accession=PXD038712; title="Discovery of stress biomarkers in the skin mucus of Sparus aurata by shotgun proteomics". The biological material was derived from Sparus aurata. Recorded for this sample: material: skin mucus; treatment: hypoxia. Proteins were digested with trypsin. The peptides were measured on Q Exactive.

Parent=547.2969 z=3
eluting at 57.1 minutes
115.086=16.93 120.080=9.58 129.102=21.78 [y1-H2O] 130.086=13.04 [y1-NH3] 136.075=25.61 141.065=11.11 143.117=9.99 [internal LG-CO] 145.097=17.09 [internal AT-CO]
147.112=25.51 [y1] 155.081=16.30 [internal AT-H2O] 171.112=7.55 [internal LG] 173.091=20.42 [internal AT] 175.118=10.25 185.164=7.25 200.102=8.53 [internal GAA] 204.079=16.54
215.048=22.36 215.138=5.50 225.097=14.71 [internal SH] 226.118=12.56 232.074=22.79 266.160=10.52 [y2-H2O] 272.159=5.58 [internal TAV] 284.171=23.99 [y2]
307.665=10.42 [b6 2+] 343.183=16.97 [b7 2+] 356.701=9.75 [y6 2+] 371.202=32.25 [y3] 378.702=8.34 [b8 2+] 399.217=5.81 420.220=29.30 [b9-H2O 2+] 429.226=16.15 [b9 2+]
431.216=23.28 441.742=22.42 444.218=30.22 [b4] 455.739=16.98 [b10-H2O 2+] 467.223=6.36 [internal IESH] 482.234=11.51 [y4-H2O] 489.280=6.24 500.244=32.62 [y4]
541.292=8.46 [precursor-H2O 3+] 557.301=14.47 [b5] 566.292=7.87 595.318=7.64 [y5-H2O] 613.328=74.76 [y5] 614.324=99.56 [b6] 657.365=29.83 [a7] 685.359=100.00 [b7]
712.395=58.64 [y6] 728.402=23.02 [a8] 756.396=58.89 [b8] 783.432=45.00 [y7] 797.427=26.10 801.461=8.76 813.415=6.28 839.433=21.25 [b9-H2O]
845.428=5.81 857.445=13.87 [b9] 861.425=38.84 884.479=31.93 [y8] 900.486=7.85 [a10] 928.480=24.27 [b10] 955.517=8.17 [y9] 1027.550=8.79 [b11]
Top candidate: RASELGAATAVIESHK
Chance of being right: 0.99
Mods: none; Calculated mass: 1638.8689 Da; Explained intensity: 77%; Backbone bonds with an ion: 12 of 15; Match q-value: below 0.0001; From protein: Glutathione reductase (GSR, A0A671XW88); Residues: 94-109; Organism: Sparus aurata; Observed mass: 1638.869 Da; Residues the ladder does not order: R1-E4